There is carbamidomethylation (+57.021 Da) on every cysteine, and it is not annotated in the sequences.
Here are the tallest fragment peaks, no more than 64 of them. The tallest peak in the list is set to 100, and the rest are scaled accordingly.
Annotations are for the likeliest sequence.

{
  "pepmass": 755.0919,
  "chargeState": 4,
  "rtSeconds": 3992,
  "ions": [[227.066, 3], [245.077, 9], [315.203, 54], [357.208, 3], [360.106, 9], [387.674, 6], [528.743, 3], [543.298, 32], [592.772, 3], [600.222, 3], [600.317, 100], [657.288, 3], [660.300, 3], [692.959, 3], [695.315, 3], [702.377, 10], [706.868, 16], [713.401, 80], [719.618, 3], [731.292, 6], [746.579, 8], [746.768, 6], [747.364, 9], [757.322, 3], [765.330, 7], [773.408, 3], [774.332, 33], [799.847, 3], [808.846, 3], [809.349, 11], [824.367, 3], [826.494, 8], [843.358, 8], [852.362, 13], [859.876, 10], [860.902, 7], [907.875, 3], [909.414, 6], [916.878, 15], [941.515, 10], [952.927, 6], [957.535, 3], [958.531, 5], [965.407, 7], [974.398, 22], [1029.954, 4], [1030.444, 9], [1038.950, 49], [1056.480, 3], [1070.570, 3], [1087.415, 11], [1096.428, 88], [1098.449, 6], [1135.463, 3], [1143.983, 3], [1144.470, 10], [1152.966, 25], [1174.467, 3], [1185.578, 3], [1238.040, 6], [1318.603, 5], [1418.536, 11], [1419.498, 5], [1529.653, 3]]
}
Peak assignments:
227.07 internal ED-18
245.08 internal ED
315.20 y3
357.21 y7^2
360.11 internal DED
387.67 b7^2
528.74 b10^2
543.30 y5
592.77 b11^2
600.32 y6
657.29 b12^2
692.96 b19^3
713.40 y7
731.29 b20^3
757.32 b7-17
765.33 b14^2
774.33 b7
799.85 b15-18^2
808.85 b15^2
826.49 y8
843.36 b16-18^2
852.36 b16^2
907.88 b17-18^2
916.88 b17^2
941.52 y9
965.41 b18-18^2
974.40 b18^2
1056.48 b10
1070.57 y10
1087.42 b20-18^2
1096.43 b20^2
1143.98 b21-18^2
1144.47 b21-17^2
1152.97 b21^2
1185.58 y11
1238.04 b23^2
1529.65 b14
Best hit: SDKGRDDPGQQETDSSEDEDIIGPMPAK
Match confidence: firm, 99%
Alternatives: none
Formula: C121H193N35O53S | Explained intensity: 74% | Backbone bonds with an ion: 15 of 27 | Protein match: GPALPP motifs-containing protein 1 (GPALPP1, Q8IXQ4) | Taxon: Homo sapiens | Measured neutral mass: 3016.338 Da | Residues the ladder does not order: S1-D7, P8-Q10, T13-D14, P24-M25, P26-K28

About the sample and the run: organism=Homo sapiens. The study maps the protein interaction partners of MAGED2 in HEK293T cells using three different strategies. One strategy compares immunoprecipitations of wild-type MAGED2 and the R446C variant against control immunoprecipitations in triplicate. Experimental condition: strain: HEK293T; material: cells. Proteolysis was carried out with trypsin. These are HCD spectra.